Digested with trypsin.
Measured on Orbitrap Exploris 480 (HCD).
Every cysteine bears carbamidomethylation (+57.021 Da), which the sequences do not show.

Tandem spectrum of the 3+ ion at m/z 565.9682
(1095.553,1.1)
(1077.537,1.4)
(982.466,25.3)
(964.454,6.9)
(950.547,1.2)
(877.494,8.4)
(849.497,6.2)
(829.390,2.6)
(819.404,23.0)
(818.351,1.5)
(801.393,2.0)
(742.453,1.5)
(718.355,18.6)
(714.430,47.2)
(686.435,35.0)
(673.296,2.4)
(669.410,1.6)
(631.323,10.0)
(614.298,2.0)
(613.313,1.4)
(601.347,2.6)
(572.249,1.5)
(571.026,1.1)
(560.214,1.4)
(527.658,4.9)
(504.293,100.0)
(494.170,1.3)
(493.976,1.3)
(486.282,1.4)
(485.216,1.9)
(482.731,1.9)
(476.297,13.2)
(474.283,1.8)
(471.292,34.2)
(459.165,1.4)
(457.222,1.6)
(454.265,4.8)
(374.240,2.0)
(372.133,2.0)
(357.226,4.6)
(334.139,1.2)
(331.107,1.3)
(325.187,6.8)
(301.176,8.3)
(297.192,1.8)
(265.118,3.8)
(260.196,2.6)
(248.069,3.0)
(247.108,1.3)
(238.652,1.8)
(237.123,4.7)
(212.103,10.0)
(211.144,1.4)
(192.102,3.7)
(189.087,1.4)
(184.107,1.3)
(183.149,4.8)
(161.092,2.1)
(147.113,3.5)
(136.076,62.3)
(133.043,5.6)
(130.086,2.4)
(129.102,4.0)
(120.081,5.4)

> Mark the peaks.
y1 147.113, y2 260.196, y3 374.240, y4 471.292, y5 631.323, y6 718.355, y7 819.404, y8 982.466, y9 1095.553, b3 357.226, b4 504.293, b5 601.347, b5^2 301.176, b6 714.430, b7 877.494, y1-H2O 129.102, y1-NH3 130.086, y4-NH3 454.265, y5-NH3 614.298, y7-H2O 801.393, y8-H2O 964.454, y8-H2O^2 482.731, y9-H2O 1077.537, b4-H2O 486.282, a4 476.297, a6 686.435, a7 849.497, internal-TS-CO 161.092, internal-PI-CO 183.149, internal-PN-CO 184.107, internal-TS 189.087, internal-PI 211.144, internal-PN 212.103, internal-YT-CO 237.123, internal-YT-H2O 247.108, internal-SC 248.069, internal-YT 265.118, internal-PNI 325.187, internal-CPN 372.133, internal-SCPN 459.165, internal-CPNI 485.216, imm F 120.081, imm C(cam) 133.043, imm Y 136.076

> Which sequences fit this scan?
RLSFPIYTSCPNIK (prob. 99%)

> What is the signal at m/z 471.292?
mz=471.292; ion=y4; description=the last 4 residues (PNIK), charge 1+

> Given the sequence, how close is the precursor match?
By calculation the m/z is 565.9677, which means an error of +0.8 ppm.

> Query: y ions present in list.
y1, y2, y3, y4, y5, y6, y7, y8 and y9.

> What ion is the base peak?
The peak at m/z 504.293 comes from b4, that is, the first 4 residues (RLSF), charge 1+.